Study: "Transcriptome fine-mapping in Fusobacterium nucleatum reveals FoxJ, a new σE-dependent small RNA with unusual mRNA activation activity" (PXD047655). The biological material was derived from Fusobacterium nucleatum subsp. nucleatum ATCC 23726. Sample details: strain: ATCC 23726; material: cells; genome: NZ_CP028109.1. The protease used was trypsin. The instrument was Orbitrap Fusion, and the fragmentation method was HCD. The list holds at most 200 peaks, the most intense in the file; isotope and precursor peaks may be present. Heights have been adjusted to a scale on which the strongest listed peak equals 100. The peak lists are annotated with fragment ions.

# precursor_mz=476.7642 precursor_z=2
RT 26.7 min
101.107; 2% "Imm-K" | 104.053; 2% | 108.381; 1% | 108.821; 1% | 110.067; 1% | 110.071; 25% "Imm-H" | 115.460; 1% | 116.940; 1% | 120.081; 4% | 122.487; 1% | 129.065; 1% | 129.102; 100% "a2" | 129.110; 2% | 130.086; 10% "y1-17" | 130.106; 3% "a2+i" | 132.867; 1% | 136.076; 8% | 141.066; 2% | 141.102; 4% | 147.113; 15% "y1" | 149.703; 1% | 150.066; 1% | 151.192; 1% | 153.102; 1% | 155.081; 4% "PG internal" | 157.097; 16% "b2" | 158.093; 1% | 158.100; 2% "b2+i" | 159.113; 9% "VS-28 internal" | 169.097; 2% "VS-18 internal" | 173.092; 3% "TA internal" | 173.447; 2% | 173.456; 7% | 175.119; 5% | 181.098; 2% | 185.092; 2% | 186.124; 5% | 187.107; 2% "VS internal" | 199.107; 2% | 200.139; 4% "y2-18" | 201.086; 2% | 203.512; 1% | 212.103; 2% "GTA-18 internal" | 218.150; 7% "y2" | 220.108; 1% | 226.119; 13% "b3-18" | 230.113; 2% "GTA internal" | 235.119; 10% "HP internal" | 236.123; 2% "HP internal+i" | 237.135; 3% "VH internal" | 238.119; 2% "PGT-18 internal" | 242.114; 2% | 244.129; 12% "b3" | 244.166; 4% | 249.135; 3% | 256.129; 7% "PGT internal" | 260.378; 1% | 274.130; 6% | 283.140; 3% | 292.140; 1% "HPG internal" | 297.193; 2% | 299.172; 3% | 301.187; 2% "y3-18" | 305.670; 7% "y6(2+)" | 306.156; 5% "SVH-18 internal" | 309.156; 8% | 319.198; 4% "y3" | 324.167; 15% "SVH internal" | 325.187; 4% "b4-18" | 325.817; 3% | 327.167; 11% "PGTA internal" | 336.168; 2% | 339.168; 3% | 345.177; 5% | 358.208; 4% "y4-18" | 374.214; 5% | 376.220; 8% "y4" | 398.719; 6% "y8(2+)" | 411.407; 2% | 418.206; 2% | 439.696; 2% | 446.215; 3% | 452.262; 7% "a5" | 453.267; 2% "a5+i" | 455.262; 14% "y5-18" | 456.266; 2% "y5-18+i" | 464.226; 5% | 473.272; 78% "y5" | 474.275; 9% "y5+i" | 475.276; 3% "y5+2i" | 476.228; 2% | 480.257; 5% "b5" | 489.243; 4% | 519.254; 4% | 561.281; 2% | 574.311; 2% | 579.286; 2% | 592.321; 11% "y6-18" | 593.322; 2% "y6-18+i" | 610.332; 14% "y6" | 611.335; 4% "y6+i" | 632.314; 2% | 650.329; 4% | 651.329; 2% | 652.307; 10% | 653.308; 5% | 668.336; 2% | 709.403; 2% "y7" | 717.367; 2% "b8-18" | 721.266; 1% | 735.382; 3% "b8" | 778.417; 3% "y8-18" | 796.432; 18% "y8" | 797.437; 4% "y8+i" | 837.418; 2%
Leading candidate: GVSVHPGTAK 0.99
PTMs: none
Formula: C41H69N13O13
Error: +0.1 ppm
Bond coverage: 8 of 9
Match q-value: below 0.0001
Precursor neutral mass: 951.514 Da
Order taken from the database: G1-V2
Apparently also in the isolation window: LGKYDQAR (2+), giving y1 175.119, y3 374.214, y4 489.243, y5 652.307, y7 837.418